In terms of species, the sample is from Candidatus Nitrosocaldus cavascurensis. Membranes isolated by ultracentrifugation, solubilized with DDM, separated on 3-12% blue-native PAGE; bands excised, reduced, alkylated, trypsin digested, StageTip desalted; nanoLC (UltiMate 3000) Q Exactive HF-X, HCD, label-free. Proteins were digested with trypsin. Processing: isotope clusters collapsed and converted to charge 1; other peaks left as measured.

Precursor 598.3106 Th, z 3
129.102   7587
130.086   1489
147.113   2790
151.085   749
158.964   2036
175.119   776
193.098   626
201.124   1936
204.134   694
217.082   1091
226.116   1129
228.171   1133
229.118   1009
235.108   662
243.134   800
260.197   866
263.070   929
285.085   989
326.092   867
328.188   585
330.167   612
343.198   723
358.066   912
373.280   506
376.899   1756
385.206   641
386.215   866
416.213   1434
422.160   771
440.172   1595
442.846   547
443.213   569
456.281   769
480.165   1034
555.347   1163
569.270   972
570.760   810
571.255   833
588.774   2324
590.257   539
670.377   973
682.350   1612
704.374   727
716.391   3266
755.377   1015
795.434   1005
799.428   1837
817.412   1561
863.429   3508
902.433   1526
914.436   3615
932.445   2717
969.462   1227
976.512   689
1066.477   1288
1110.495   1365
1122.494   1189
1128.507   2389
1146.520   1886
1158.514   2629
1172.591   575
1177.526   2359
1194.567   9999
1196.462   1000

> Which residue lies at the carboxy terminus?
K = lysine.

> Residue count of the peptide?
15 amino acid residues.

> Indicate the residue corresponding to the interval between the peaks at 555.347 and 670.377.
Spacing 115.030 -> aspartate (D), residue mass 115.027.

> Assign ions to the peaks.
147.113 = y1, 260.197 = y2, 373.280 = y3, 716.391 = y6, 863.429 = y7, 976.512 = y8, 228.171 = b2, 343.198 = b3, 456.281 = b4, 555.347 = b5, 670.377 = b6, 817.412 = b7, 129.102 = y1-H2O, 130.086 = y1-NH3, 799.428 = y7-CH4SO

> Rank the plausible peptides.
VKDIVDM[Oxidation]LM[Oxidation]NNDLIK [99%]

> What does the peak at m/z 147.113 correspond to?
The identity of the m/z 147.113 peak is y1: the last residue (K), charge 1+.

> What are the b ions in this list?
b2, b3, b4, b5, b6 and b7.

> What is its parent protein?
DUF1616 domain-containing protein (NCAV_0611, A0A2K5AQA6), residues 58 to 72.